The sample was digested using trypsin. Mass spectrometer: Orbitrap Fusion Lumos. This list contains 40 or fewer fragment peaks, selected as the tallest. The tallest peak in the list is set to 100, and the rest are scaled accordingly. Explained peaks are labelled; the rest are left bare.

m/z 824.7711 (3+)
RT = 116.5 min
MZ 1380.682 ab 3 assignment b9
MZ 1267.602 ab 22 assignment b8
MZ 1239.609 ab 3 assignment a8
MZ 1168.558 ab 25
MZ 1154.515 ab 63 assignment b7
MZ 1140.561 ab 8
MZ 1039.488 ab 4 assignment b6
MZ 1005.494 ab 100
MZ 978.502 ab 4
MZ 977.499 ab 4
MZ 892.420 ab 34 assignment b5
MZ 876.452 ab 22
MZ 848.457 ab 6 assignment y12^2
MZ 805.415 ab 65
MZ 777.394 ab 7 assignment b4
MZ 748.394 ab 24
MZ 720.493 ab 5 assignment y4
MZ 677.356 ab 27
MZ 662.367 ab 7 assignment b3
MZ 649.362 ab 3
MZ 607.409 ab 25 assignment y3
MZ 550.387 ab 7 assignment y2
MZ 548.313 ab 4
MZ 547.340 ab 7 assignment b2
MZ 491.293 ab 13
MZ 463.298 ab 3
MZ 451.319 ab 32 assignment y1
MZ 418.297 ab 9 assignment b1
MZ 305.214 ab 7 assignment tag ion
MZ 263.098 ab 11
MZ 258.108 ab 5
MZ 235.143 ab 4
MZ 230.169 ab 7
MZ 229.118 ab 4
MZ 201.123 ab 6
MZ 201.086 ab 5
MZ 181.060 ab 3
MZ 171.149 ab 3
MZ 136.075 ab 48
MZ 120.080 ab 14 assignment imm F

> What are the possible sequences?
1. [TMTpro]-LEDDDFDLIEENLGVK[TMTpro] - 0.99